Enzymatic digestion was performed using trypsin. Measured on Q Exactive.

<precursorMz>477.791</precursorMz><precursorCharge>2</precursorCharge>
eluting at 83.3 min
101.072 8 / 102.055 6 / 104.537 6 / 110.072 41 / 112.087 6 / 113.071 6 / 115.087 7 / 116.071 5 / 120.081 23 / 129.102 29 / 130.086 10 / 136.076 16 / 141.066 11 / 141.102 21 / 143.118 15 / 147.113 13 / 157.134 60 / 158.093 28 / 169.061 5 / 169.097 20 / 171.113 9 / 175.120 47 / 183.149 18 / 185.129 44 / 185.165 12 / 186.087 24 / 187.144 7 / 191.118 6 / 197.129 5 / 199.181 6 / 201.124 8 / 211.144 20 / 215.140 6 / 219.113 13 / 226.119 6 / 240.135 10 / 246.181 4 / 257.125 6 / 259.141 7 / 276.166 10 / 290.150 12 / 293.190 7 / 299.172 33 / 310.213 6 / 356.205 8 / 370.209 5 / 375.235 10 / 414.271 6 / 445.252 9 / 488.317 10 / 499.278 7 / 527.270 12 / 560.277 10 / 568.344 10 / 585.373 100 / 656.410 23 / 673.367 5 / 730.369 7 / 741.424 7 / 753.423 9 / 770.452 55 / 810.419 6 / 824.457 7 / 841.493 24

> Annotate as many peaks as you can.
175.120 y1
276.166 y2
375.235 y3
488.317 y4
585.373 y5
293.190 y5(2+)
656.410 y6
770.452 y7
841.493 y8
185.129 b2
299.172 b3
370.209 b4
158.093 y1-NH3
259.141 y2-NH3
568.344 y5-NH3
753.423 y7-NH3
824.457 y8-NH3
157.134 a2
141.102 int AP-CO
169.097 int AP
183.149 int PL-CO
186.087 int AN
201.124 int VT
211.144 int PL
257.125 int ANA
310.213 int PLV
112.087 imm R-NH3

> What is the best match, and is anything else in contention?
LANAPLVTR
How sure: 0.99

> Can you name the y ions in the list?
y1, y2, y3, y4, y5, y6, y7 and y8.

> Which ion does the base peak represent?
m/z: 585.373 | Ion: y5 | Description: the last 5 residues (PLVTR), charge 1+

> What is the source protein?
RNB-like protein (L490_4218, A0ABR4RIZ3), residues 583 to 591.

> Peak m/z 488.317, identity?
m/z 488.317 is assigned as y4, that is, the last 4 residues (LVTR), charge 1+.